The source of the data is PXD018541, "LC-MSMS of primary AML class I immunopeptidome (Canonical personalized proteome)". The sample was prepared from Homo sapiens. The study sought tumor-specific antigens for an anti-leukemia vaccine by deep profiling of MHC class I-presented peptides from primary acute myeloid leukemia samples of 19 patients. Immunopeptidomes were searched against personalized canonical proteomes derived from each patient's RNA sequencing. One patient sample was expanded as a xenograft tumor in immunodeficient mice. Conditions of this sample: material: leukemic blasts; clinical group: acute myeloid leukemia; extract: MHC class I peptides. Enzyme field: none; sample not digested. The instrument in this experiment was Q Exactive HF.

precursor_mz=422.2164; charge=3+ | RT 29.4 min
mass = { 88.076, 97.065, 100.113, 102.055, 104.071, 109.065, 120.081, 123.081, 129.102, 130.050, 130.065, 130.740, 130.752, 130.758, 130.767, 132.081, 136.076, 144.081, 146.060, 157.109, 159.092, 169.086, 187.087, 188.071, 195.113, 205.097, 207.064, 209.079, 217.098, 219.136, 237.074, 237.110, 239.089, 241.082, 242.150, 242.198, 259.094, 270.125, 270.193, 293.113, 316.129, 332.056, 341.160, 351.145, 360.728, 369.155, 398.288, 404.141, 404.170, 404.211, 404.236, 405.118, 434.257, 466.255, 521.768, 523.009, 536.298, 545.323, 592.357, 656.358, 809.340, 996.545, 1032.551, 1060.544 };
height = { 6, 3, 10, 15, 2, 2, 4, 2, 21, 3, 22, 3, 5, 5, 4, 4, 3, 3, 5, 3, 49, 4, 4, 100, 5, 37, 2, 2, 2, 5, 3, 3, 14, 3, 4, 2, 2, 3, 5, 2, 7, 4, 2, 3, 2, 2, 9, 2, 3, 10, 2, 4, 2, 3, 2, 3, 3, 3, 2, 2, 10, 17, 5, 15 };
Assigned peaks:
205.097 y1
270.193 b2
398.288 b3
545.323 b4
466.255 b7(2+)
1060.544 b8
187.087 y1-18
316.129 y2-18
996.545 b8-64
521.768 b8-18(2+)
242.198 a2
1032.551 a8
404.236 KM[+15.9949]K internal
102.055 imm E
159.092 imm W
Peptide: RLKM[+15.9949]KEEEW
Est. probability: 99%
Elemental formula: C55H89N15O17S
Calculated mass: 1263.6282 Da
Share of listed intensity explained: 36%
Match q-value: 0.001
Protein: Paired amphipathic helix protein Sin3a (SIN3A, Q96ST3)
Species: Homo sapiens